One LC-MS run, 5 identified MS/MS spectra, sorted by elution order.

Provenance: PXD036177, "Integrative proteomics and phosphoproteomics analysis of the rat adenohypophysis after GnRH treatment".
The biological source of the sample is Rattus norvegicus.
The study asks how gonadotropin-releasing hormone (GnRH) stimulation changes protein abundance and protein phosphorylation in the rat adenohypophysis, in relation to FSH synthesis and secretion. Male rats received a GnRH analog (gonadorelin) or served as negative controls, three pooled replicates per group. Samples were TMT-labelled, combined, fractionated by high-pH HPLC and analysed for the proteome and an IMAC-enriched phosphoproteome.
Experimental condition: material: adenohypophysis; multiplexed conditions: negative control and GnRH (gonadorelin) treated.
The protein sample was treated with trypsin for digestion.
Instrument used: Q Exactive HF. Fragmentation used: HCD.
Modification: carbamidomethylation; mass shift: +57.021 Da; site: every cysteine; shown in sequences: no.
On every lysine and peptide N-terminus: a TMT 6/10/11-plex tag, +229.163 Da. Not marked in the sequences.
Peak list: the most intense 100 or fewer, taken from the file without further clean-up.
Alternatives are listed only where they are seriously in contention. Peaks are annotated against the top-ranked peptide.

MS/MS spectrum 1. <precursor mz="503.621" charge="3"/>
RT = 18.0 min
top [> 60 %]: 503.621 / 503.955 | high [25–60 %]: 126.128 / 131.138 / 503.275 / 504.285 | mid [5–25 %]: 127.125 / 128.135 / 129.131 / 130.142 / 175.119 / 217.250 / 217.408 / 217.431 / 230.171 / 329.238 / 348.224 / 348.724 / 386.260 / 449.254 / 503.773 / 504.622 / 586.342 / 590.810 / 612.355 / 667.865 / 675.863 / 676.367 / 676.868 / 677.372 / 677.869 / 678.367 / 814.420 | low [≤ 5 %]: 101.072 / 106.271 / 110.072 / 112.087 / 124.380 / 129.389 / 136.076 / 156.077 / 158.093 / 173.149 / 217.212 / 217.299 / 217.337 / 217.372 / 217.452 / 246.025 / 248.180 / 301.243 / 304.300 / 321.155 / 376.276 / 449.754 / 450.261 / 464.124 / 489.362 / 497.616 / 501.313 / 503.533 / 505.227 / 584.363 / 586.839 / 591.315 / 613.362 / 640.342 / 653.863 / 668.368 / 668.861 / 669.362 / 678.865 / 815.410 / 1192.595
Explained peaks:
y1: 175.119
y3(2+): 348.224
y5(2+): 449.254
y8(2+): 590.810
b1: 329.238
b2: 386.260
b4: 612.355
b6: 814.420
b7(2+): 586.342
b8(2+): 667.865
y1-NH3: 158.093
y2-NH3: 321.155
a1: 301.243
a4: 584.363
precursor-H2O(3+): 497.616
precursor(3+): 503.621
imm(R-NH3): 112.087
imm(Y): 136.076
tag ion: 230.171
reporter: 126.128
reporter: 127.125
reporter: 128.135
reporter: 129.131
reporter: 130.142
reporter: 131.138
y3(2+) M+1: 348.724
y5(2+) M+1: 449.754
precursor(3+) M+1: 503.955
precursor(3+) M+2: 504.285
precursor(3+) M+3: 504.622
b7(2+) M+1: 586.839
y8(2+) M+1: 591.315
b4 M+1: 613.362
b8(2+) M+1: 668.368
Top candidate: VGPESDKYR - secure
Protein: Fibrinogen gamma chain (Fgg, P02680)
Observed mass: 1507.841 Da
Residues whose order the peaks leave open: P3-E4, S5-D6

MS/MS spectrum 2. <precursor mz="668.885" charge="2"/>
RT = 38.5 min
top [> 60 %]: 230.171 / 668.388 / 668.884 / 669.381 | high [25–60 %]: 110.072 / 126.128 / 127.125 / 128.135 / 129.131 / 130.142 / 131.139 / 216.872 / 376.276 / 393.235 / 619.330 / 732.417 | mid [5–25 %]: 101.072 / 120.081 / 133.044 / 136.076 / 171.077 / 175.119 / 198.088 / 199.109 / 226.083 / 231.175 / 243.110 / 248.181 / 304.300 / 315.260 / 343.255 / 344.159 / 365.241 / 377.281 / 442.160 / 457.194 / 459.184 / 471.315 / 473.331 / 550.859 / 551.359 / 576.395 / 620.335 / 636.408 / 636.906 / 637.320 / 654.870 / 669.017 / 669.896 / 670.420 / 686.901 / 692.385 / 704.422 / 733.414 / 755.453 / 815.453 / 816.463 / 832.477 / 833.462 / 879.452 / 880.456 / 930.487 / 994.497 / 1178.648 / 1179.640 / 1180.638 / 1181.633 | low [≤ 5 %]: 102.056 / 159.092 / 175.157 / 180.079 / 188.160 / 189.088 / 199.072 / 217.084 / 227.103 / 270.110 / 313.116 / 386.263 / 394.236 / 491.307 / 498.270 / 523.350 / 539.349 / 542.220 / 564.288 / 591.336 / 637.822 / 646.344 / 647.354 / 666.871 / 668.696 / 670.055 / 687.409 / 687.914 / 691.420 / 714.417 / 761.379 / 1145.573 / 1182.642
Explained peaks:
y1: 376.276
y3: 576.395
y4: 691.420
y7: 994.497
b1: 343.255
b4: 646.344
b5: 761.379
a1: 315.260
precursor(2+): 668.884
tag ion: 230.171
reporter: 126.128
reporter: 127.125
reporter: 128.135
reporter: 129.131
reporter: 130.142
reporter: 131.139
tag ion M+1: 231.175
y1 M+1: 377.281
b4 M+1: 647.354
precursor(2+) M+1: 669.381
Top candidate: LGMDDLSK - probable
Protein: Sister chromatid cohesion protein PDS5 homolog B (Pds5b, Q6TRW4)
Observed mass: 1335.755 Da
Residues whose order the peaks leave open: G2-D4, L6-S7

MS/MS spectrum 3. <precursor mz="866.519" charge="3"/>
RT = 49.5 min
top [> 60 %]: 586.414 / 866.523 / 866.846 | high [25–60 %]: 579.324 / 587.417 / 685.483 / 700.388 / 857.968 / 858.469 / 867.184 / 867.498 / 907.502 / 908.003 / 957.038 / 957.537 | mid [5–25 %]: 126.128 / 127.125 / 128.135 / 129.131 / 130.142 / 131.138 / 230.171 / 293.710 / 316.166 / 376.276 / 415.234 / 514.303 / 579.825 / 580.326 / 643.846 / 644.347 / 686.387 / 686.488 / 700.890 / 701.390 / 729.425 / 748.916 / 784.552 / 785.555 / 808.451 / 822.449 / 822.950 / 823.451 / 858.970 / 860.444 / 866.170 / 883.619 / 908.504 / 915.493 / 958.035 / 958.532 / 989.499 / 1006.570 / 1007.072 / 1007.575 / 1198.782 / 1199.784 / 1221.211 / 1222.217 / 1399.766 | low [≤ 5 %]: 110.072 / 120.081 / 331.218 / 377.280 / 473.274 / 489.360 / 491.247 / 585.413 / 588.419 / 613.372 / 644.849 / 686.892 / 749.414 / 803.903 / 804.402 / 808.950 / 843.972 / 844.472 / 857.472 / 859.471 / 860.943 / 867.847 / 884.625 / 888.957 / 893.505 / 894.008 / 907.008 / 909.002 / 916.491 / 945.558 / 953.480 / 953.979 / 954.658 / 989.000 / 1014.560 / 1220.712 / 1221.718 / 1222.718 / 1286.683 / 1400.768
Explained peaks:
y1: 376.276
y2: 489.360
y3: 586.414
y3(2+): 293.710
y4: 685.483
y5: 784.552
y6: 883.619
y7: 954.658
y9: 1198.782
b1: 331.218
b2: 491.247
b4: 945.558
b6(2+): 579.324
b7: 1286.683
b7(2+): 643.846
b8: 1399.766
b8(2+): 700.388
b9(2+): 748.916
b10(2+): 822.449
b11(2+): 857.968
b12(2+): 907.502
b13(2+): 957.038
b14(2+): 1006.570
precursor(3+): 866.523
internal PFA: 316.166
internal PFAV: 415.234
internal PFAVV: 514.303
internal PFAVVV: 613.372
imm(F): 120.081
tag ion: 230.171
reporter: 126.128
reporter: 127.125
reporter: 128.135
reporter: 129.131
reporter: 130.142
reporter: 131.138
y1 M+1: 377.280
b6(2+) M+1: 579.825
b6(2+) M+2: 580.326
y3 M+1: 587.417
y3 M+2: 588.419
b7(2+) M+1: 644.347
b7(2+) M+2: 644.849
y4 M+1: 686.488
b8(2+) M+1: 700.890
b8(2+) M+2: 701.390
b9(2+) M+1: 749.414
y5 M+1: 785.555
b10(2+) M+1: 822.950
b10(2+) M+2: 823.451
b11(2+) M+1: 858.469
b11(2+) M+2: 858.970
b11(2+) M+3: 859.471
y6 M+1: 884.625
b12(2+) M+1: 908.003
b12(2+) M+2: 908.504
b12(2+) M+3: 909.002
b13(2+) M+1: 957.537
b13(2+) M+2: 958.035
b13(2+) M+3: 958.532
b14(2+) M+1: 1007.072
b14(2+) M+2: 1007.575
y9 M+1: 1199.784
b8 M+1: 1400.768
Top candidate: TCPKPDELPFAVVVPLK - secure
Protein: Beta-2-glycoprotein 1 (Apoh, A6HK92)
Observed mass: 2596.535 Da
Residues whose order the peaks leave open: P3-K4, P5-D6

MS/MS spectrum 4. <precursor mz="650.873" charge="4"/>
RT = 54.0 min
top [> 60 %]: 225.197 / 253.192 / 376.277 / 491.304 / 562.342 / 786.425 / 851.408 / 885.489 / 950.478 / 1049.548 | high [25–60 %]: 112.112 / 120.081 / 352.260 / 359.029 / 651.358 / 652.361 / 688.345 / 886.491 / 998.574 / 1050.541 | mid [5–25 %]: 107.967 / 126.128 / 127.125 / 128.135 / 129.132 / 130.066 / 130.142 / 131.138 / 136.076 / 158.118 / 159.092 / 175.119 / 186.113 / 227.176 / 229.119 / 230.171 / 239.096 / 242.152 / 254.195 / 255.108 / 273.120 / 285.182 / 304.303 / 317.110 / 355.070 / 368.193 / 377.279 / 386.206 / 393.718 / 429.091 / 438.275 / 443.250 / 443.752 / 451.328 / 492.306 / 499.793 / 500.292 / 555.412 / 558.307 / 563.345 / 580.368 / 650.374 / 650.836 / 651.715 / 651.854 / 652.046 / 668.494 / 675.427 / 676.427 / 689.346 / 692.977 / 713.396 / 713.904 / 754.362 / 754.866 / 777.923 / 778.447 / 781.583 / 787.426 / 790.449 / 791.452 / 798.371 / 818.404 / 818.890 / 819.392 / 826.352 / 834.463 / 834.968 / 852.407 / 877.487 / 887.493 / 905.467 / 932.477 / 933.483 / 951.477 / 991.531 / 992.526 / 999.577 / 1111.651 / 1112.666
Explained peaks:
y1: 376.277
y2: 491.304
y3: 562.342
y4: 675.427
y5: 790.449
y6: 877.487
y7: 991.531
b3: 558.307
b5: 786.425
b6: 885.489
b7: 998.574
b8: 1111.651
internal GNT-H2O: 255.108
internal GNT: 273.120
internal NSD: 317.110
internal LGNT: 386.206
tag ion: 230.171
reporter: 126.128
reporter: 127.125
reporter: 128.135
reporter: 129.132
reporter: 130.142
reporter: 131.138
y1 M+1: 377.279
y2 M+1: 492.306
y3 M+1: 563.345
y4 M+1: 676.427
b5 M+1: 787.426
y5 M+1: 791.452
b6 M+1: 886.491
b6 M+2: 887.493
y7 M+1: 992.526
b7 M+1: 999.577
Top candidate: QEAIDVLLLGNTLNSDLADK - secure
Protein: Synaptojanin-1 (Synj1, Q62910)
Observed mass: 2599.463 Da
Residues whose order the peaks leave open: Q1-A3, I4-D5, L9-L13

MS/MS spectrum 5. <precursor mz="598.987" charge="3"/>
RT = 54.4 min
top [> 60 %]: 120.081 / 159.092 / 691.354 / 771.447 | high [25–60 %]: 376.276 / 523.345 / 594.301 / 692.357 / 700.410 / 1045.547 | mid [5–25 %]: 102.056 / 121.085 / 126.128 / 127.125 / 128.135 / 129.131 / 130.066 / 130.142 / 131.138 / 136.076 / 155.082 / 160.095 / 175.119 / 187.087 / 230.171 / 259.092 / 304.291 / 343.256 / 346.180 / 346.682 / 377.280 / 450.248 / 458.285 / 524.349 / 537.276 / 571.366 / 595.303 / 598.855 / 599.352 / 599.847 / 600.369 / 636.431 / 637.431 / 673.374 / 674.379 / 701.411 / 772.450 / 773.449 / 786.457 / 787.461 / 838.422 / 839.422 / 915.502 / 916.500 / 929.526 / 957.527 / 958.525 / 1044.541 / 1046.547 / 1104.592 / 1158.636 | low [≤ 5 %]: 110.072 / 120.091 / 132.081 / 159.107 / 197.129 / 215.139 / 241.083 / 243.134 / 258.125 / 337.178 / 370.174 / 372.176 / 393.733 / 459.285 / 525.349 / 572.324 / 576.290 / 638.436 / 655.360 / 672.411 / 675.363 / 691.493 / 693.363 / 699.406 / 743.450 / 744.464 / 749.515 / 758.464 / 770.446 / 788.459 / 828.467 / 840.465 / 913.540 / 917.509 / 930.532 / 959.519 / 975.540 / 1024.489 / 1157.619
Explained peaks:
y1: 175.119
y4: 450.248
y5: 537.276
y6: 594.301
y7: 691.354
y7(2+): 346.180
y8: 838.422
b1: 343.256
b2: 458.285
b3: 571.366
b4: 700.410
b5: 771.447
b6: 957.527
b7: 1104.592
y6-H2O: 576.290
y7-H2O(2+): 337.178
a4: 672.411
a5: 743.450
a6: 929.526
internal PG: 155.082
internal LE-CO: 215.139
internal LE: 243.134
internal AW: 258.125
internal PGSGA: 370.174
imm(E): 102.056
imm(F): 120.081
imm(W): 159.092
tag ion: 230.171
reporter: 126.128
reporter: 127.125
reporter: 128.135
reporter: 129.131
reporter: 130.142
reporter: 131.138
imm(F) M+1: 121.085
imm(W) M+1: 160.095
y7(2+) M+1: 346.682
b2 M+1: 459.285
y6 M+1: 595.303
y7 M+1: 692.357
y7 M+2: 693.363
b4 M+1: 701.411
b5 M+1: 772.450
b5 M+2: 773.449
y8 M+1: 839.422
a6 M+1: 930.532
b6 M+1: 958.525
Top candidate: LDLEAWFPGSGAFR - secure
Protein: Serine--tRNA ligase, cytoplasmic (Sars1, Q6P799)
Observed mass: 1793.939 Da
Residues whose order the peaks leave open: G11-F13